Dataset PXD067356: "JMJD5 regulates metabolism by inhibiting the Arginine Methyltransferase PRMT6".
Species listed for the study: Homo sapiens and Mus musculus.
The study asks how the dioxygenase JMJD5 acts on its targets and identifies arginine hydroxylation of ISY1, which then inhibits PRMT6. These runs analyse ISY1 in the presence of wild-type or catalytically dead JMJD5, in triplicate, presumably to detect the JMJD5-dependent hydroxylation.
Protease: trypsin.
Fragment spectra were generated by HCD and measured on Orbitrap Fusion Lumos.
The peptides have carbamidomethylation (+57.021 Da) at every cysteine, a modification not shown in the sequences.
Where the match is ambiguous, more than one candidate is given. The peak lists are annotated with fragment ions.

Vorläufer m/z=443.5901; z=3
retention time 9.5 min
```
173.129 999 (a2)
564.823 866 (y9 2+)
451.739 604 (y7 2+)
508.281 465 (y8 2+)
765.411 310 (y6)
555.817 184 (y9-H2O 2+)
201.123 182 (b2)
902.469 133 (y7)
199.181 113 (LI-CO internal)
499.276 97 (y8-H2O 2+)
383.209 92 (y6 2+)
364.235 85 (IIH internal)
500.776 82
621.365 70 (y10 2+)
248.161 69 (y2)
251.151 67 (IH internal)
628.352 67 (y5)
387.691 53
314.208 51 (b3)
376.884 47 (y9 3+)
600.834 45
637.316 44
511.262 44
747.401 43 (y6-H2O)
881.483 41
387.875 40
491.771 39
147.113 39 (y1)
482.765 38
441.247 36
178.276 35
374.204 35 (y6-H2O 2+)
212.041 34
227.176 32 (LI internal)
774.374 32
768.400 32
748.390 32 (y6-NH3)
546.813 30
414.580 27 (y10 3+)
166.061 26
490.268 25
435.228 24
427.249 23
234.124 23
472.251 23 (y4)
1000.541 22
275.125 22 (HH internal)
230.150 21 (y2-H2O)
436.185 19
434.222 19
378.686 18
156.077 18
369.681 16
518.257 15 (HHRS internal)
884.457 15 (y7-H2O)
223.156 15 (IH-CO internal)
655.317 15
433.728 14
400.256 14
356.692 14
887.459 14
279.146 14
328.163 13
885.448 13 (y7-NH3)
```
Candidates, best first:
  SLIIHHRSHTK [confident]
Mods: none
Precursor mass error: +0.9 ppm
Matched intensity: 83%
Backbone bonds with an ion: 9 of 10
Stretches of unproven order: S8-H9